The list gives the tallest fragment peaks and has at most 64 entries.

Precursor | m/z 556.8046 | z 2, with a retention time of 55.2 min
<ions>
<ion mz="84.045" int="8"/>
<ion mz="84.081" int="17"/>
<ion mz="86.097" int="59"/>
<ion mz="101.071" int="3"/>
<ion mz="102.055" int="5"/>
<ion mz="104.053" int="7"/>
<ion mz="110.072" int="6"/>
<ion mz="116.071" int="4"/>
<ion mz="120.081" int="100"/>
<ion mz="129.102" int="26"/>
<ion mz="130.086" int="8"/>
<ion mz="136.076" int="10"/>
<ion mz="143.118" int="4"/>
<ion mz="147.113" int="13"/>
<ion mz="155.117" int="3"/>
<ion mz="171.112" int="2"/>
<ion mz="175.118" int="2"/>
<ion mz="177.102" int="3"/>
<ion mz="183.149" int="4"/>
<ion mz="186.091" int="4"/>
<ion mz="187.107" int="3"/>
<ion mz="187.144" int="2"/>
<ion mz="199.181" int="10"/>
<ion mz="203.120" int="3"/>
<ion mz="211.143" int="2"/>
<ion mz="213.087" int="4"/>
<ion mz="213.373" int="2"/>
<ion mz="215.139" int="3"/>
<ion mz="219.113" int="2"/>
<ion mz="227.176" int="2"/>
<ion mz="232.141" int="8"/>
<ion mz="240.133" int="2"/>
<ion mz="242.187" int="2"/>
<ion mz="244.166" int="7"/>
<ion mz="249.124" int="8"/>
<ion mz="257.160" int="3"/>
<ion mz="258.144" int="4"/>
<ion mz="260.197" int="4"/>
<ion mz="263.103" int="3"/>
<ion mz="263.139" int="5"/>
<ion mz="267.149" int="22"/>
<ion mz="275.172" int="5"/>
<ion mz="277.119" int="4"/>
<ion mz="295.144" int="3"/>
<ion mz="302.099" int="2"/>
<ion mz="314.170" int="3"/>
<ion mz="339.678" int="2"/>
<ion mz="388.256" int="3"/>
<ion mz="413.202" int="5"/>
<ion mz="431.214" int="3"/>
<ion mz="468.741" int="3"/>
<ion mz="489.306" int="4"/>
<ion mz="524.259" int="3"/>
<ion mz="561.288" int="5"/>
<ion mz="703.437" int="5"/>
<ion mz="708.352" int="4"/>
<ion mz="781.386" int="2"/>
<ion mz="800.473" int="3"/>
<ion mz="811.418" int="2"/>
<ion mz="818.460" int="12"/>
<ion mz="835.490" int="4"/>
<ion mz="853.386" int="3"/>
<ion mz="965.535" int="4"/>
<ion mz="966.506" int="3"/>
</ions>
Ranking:
* FFDTLTIQK: 99%
Modifications: none
Chemical formula: C53H81N11O15
Theoretical neutral mass: 1111.5914 Da
Precursor mass error: +3.0 ppm
Explained intensity: 65%
Cleavages seen: 7 of 8
Order not fixed by the main ion series: T4-L5
Marked peaks:
147.113 y1
275.172 y2
388.256 y3
489.306 y4
703.437 y6
818.460 y7
965.535 y8
295.144 b2
129.102 y1-18
130.086 y1-17
257.160 y2-18
258.144 y2-17
267.149 a2
187.144 internal TL-28
215.139 internal TL
263.103 internal FD
431.214 internal DTLT
84.045 imm. Q-17
84.081 imm. K-17
86.097 imm. L/I
101.071 imm. Q
120.081 imm. F

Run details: Species of origin: Maribacter sp. MAR_2009_72. Recorded for this sample: strain: MAR_2009_72 (DSM 29384); material: cells; medium: HaHa_100V with 0.3 g/L casamino acids; treatment: galactose; dose: 2 g/L; time: harvest at OD600 0.25. Cleaved with trypsin. Tandem mass spectra were obtained on Q Exactive HF by means of HCD fragmentation.